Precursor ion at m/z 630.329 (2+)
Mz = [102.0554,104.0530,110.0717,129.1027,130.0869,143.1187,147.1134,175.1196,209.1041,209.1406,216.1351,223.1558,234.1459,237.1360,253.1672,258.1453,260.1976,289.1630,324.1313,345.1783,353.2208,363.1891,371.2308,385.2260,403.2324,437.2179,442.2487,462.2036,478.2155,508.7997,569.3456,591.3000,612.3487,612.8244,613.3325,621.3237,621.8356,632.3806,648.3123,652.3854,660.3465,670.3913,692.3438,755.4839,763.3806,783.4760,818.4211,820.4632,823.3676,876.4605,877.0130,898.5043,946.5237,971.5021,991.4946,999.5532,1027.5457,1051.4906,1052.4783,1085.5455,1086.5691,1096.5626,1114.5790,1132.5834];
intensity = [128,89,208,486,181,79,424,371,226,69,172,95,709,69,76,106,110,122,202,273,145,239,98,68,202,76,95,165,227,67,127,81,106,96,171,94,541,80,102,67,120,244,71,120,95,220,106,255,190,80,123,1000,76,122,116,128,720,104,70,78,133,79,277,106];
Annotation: immonium E = 102.0554 | immonium H = 110.0717 | y1 = 175.1196 | b4 = 442.2487 | p-H2O 2+ = 621.3237 | y6 = 818.4211 | b9 = 1085.5455
Peptide: GRLDITHYER, probability 0.35
Precursor neutral mass: 1258.643 Da

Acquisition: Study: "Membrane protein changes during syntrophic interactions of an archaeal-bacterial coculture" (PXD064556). Organisms in this study: Nitratidesulfovibrio vulgaris str. Hildenborough and Methanococcus maripaludis S2. Digestion enzyme: trypsin. Mass spectrometer: Orbitrap Exploris 480. Fragmentation method: HCD.